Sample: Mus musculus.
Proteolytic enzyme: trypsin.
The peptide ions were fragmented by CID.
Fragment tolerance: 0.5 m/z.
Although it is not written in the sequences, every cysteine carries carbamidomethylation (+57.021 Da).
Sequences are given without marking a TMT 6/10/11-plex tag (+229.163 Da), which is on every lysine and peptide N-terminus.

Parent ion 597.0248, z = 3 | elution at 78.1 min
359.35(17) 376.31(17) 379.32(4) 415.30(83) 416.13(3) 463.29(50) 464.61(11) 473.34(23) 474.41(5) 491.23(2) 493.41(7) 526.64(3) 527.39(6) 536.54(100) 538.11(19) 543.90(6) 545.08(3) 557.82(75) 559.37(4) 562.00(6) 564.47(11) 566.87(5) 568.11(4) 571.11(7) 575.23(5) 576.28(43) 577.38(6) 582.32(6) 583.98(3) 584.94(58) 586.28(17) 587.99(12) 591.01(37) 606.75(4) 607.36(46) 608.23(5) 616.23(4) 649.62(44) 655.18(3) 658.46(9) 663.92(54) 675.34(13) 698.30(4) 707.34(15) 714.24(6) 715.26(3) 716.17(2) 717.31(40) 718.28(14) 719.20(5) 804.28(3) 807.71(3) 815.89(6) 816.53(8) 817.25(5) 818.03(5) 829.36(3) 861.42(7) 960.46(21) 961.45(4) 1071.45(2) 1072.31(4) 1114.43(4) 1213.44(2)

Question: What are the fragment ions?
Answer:
376.31 → y1
463.29 → y2
576.28 → y3
675.34 → y4
861.42 → y6
960.46 → y7
538.11 → y8^2
829.36 → b5
415.30 → b5^2
464.61 → b6^2
493.41 → b7^2
1114.43 → b8
557.82 → b8^2
607.36 → b9^2
663.92 → b10^2
707.34 → b11^2
586.28 → y9-NH3^2 or y9-H2O^2
591.01 → precursor-H2O^3
577.38 → y3 isotope
961.45 → y7 isotope

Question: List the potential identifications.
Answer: RNTLDVGEVLSK (confidence 0.99)

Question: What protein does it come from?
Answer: Arf-GAP with GTPase, ANK repeat and PH domain-containing protein 1 (Agap1, E9Q3K3), residues 194 to 205.

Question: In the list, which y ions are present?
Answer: y1, y2, y3, y4, y6, y7 and y8.

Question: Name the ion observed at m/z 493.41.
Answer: Ion b7^2 is the peak at m/z 493.41: the first 7 residues (RNTLDVG), charge 2+.

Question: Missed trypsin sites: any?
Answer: missed=1; after R1.